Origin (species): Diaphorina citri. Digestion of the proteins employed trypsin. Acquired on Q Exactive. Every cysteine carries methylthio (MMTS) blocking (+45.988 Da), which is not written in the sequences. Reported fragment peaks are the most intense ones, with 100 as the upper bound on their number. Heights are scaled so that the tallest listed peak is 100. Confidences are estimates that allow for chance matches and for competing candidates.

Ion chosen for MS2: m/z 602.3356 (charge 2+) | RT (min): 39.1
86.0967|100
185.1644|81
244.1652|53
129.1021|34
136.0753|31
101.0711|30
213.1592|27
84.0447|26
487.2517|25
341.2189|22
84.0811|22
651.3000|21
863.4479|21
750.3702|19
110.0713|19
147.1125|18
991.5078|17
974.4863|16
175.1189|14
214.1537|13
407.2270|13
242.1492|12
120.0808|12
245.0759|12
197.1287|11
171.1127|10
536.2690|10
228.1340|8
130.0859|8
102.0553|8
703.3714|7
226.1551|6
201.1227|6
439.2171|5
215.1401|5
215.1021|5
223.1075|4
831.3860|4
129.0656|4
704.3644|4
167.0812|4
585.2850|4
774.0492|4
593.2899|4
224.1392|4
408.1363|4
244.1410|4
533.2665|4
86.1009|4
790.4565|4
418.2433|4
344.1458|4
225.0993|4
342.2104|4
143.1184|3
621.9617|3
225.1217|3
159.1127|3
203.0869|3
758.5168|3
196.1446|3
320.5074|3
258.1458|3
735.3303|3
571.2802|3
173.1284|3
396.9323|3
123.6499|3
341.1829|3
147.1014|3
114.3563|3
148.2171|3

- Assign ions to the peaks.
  {"84.04": "immonium E-H2O", "84.08": "immonium K-NH3", "86.10": "immonium L/I", "101.07": "immonium Q", "102.06": "immonium E", "129.10": "y1-H2O", "130.09": "y1-NH3", "136.08": "immonium Y", "147.11": "y1", "185.16": "a2", "213.16": "b2", "214.15": "internal QL-CO", "215.10": "internal VD", "226.16": "y2-H2O", "228.13": "internal VQ", "242.15": "internal QL", "244.17": "y2", "245.08": "internal DE", "341.22": "b3", "344.15": "internal VDE", "407.23": "y3", "408.14": "internal DEY", "487.25": "y8-H2O^2+", "536.27": "y4", "651.30": "y5", "750.37": "y6", "863.45": "y7", "974.49": "y8-NH3", "991.51": "y8"}

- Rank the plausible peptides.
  {"LVQLVDEYPK": "99%"}

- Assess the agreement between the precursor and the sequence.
  The theoretical value, m/z 602.3346, yields a relative error of +1.6 ppm.

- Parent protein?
  60S acidic ribosomal protein P0 (LOC103505561, A0A1S3CUK5), residues 17 to 26.

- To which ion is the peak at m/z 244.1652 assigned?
  The peak at m/z 244.1652 is y2: the last 2 residues (PK), charge 1+.